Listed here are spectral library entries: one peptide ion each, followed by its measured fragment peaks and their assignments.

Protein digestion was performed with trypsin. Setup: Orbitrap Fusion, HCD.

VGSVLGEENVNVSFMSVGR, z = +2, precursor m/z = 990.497
157.097 : 8.8 = b2
159.113 : 7.4
173.424 : 39.1
173.434 : 38.0
202.078 : 4.5
207.846 : 6.6
213.160 : 8.6 = int(VL)
226.119 : 34.8 = b3-H2O
237.636 : 7.1
244.130 : 21.4 = b3
297.193 : 15.4
315.204 : 9.3
325.187 : 13.9 = b4-H2O
325.558 : 8.2
331.209 : 7.6 = y3
357.213 : 9.0 = int(GSVL)
371.775 : 7.6
377.439 : 7.9
404.496 : 8.2
418.242 : 12.4 = y4
434.167 : 7.8
438.273 : 11.1 = b5-H2O
547.295 : 7.7
573.732 : 8.3
696.354 : 17.1 = y6
783.380 : 37.6 = y7
834.049 : 9.7
882.448 : 9.7 = y8
981.974 : 12.2 = p-NH3^2+
996.493 : 50.3 = y9
1095.558 : 16.3 = y10
1209.604 : 31.6 = y11
1338.649 : 32.3 = y12
1372.154 : 10.7
1467.679 : 12.1 = y13
1507.694 : 10.0 = y14-NH3
1524.707 : 100.0 = y14
1637.793 : 27.0 = y15
1986.555 : 14.3
Reliability: 0.99